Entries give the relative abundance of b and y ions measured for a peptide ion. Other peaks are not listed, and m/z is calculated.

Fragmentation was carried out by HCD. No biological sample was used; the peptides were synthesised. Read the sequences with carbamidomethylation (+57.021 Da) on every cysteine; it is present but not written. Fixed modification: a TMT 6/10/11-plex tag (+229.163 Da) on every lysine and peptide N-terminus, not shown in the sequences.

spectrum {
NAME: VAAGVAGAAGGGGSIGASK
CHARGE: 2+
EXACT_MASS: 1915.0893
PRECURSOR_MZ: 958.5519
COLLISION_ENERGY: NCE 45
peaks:
329.239 -> 0.94 b1
376.276 -> 0.24 y1
400.276 -> 0.80 b2
463.308 -> 0.25 y2
471.313 -> 0.54 b3
528.334 -> 1.00 b4
534.345 -> 0.10 y3
591.366 -> 0.27 y4
627.403 -> 0.34 b5
698.440 -> 0.18 b6
704.450 -> 0.06 y5
755.461 -> 0.22 b7
791.482 -> 0.03 y6
826.498 -> 0.09 b8
848.504 -> 0.02 y7
897.536 -> 0.03 b9
905.525 -> 0.02 y8
954.557 -> 0.02 b10
962.547 -> 0.02 y9
1011.578 -> 0.01 b11
1019.568 -> 0.03 y10
1090.605 -> 0.02 y11
1218.664 -> 0.01 y13
}

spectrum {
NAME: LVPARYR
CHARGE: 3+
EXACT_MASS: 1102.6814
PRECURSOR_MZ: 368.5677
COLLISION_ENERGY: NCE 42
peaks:
175.119 -> 0.39 y1
331.690 -> 0.34 y5^2
338.182 -> 0.21 y2
343.254 -> 1.00 b1
381.224 -> 0.11 y6^2
383.760 -> 0.01 b5^2
442.323 -> 0.43 b2
494.283 -> 0.01 y3
565.320 -> 0.02 y4
610.413 -> 0.02 b4
662.373 -> 0.15 y5
761.442 -> 0.02 y6
}

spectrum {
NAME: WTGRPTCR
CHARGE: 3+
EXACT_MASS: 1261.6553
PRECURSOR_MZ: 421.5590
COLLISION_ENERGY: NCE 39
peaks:
175.119 -> 0.71 y1
267.129 -> 0.20 y4^2
335.150 -> 0.12 y2
365.714 -> 0.33 b4^2
373.690 -> 0.07 y6^2
416.250 -> 0.24 b1
424.214 -> 0.17 y7^2
436.197 -> 0.27 y3
464.764 -> 0.11 b6^2
517.297 -> 0.15 b2
533.250 -> 1.00 y4
544.779 -> 0.11 b7^2
574.319 -> 0.26 b3
}

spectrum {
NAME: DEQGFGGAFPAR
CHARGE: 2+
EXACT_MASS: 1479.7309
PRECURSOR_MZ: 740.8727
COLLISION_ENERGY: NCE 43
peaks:
175.119 -> 1.00 y1
246.156 -> 0.05 y2
343.209 -> 0.43 y3
345.197 -> 0.84 b1
474.240 -> 0.45 b2
490.277 -> 0.12 y4
561.314 -> 0.06 y5
602.298 -> 0.30 b3
618.336 -> 0.07 y6
659.320 -> 0.50 b4
675.357 -> 0.15 y7
806.388 -> 0.17 b5
822.426 -> 0.07 y8
863.410 -> 0.17 b6
879.447 -> 0.18 y9
920.431 -> 0.56 b7
991.468 -> 0.39 b8
1007.506 -> 0.17 y10
1136.548 -> 0.32 y11
1138.537 -> 0.09 b9
}

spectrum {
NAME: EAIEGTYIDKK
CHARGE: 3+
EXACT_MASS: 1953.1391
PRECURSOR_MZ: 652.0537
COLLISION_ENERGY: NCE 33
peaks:
359.213 -> 0.25 b1
367.270 -> 1.00 y2^2
376.276 -> 0.11 y1
424.784 -> 0.08 y3^2
430.250 -> 0.16 b2
481.326 -> 0.06 y4^2
543.334 -> 0.17 b3
562.858 -> 0.07 y5^2
613.381 -> 0.05 y6^2
641.892 -> 0.23 y7^2
672.377 -> 0.17 b4
706.414 -> 0.13 y8^2
729.398 -> 0.05 b5
733.534 -> 0.07 y2
762.956 -> 0.09 y9^2
789.943 -> 0.05 b10^2
798.474 -> 0.14 y10^2
830.446 -> 0.07 b6
848.561 -> 0.06 y3
961.645 -> 0.02 y4
993.509 -> 0.03 b7
1106.593 -> 0.03 b8
1124.708 -> 0.01 y5
1221.620 -> 0.14 b9
1411.820 -> 0.01 y8
}

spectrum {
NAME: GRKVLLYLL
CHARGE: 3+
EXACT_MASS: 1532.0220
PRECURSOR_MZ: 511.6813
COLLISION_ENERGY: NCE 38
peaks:
132.102 -> 0.22 y1
245.186 -> 0.17 y2
400.779 -> 0.03 b3^2
443.293 -> 0.02 b2
450.313 -> 0.07 b4^2
506.855 -> 0.35 b5^2
563.397 -> 0.91 b6^2
623.926 -> 0.07 y8^2
644.929 -> 1.00 b7^2
701.471 -> 0.14 b8^2
1125.787 -> 0.02 b6
}

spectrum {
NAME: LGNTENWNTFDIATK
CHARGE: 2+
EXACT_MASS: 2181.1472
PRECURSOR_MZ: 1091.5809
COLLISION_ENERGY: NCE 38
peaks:
343.254 -> 0.68 b1
376.276 -> 1.00 y1
400.276 -> 0.30 b2
477.323 -> 0.79 y2
514.319 -> 0.40 b3
548.361 -> 0.69 y3
615.366 -> 0.19 b4
661.445 -> 0.60 y4
744.409 -> 0.31 b5
776.472 -> 0.18 y5
858.452 -> 0.39 b6
923.540 -> 0.10 y6
1024.588 -> 0.08 y7
1044.531 -> 0.11 b7
1138.631 -> 0.09 y8
1158.574 -> 0.11 b8
1259.622 -> 0.03 b9
1324.710 -> 0.02 y9
1406.690 -> 0.01 b10
1438.753 -> 0.01 y10
1521.717 -> 0.06 b11
}

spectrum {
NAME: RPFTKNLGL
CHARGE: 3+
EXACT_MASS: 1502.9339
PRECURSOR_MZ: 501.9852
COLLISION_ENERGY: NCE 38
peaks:
132.102 -> 0.67 y1
189.123 -> 1.00 y2
193.639 -> 0.33 b1^2
386.271 -> 0.67 b1
601.874 -> 0.67 b6^2
}

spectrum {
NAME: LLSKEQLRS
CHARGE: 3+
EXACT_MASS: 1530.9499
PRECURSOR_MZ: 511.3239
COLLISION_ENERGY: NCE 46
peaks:
106.050 -> 0.05 y1
262.151 -> 0.16 y2
343.254 -> 1.00 b1
375.235 -> 0.12 y3
450.818 -> 0.80 b4^2
456.338 -> 0.57 b2
495.301 -> 0.13 y6^2
503.294 -> 0.40 y4
515.339 -> 0.93 b5^2
538.817 -> 0.10 y7^2
543.370 -> 0.39 b3
579.368 -> 0.39 b6^2
595.359 -> 0.15 y8^2
632.336 -> 0.14 y5
635.910 -> 0.14 b7^2
989.594 -> 0.05 y6
1076.626 -> 0.05 y7
1189.710 -> 0.05 y8
}

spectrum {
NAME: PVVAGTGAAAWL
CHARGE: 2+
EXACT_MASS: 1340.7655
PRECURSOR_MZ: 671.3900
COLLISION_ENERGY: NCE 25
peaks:
318.181 -> 0.40 y2
389.218 -> 0.04 y3
426.291 -> 0.03 b2
460.255 -> 0.01 y4
525.360 -> 0.07 b3
596.397 -> 0.04 b4
754.466 -> 0.03 b6
811.488 -> 0.03 b7
882.525 -> 0.12 b8
953.562 -> 0.21 b9
1024.599 -> 1.00 b10
}

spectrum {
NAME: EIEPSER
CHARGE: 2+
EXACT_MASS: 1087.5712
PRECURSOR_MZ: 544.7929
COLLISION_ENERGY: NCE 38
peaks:
175.119 -> 0.76 y1
304.162 -> 0.03 y2
359.213 -> 0.33 b1
391.194 -> 0.01 y3
472.297 -> 0.29 b2
488.246 -> 0.82 y4
601.339 -> 1.00 b3
617.289 -> 0.07 y5
698.392 -> 0.05 b4
730.373 -> 0.22 y6
785.424 -> 0.16 b5
914.467 -> 0.23 b6
}

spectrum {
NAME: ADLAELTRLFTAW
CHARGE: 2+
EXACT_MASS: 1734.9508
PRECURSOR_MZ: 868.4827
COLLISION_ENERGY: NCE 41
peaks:
205.097 -> 0.15 y1
276.134 -> 0.08 y2
301.207 -> 0.24 b1
416.234 -> 1.00 b2
529.318 -> 0.23 b3
550.319 -> 0.14 b8^2
600.355 -> 0.24 b4
680.395 -> 0.07 b10^2
729.398 -> 0.53 b5
730.919 -> 0.11 b11^2
766.438 -> 0.07 b12^2
842.482 -> 0.23 b6
943.530 -> 0.08 b7
1007.567 -> 0.14 y8
1207.647 -> 0.11 y10
1320.731 -> 0.24 y11
1435.758 -> 0.11 y12
}

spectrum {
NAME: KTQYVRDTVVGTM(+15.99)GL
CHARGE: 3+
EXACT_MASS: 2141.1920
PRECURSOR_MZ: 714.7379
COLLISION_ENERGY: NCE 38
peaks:
132.102 -> 0.59 y1
189.123 -> 0.80 y2
294.218 -> 0.16 b1^2
336.159 -> 0.41 y3
344.742 -> 0.08 b2^2
408.771 -> 0.23 b3^2
437.206 -> 0.08 y4
490.302 -> 0.22 b4^2
539.837 -> 0.18 b5^2
587.428 -> 0.16 b1
617.887 -> 0.18 b6^2
675.401 -> 0.61 b7^2
725.925 -> 0.66 b8^2
775.459 -> 0.96 b9^2
824.993 -> 0.66 b10^2
853.504 -> 1.00 b11^2
904.028 -> 0.55 b12^2
977.545 -> 0.04 b13^2
}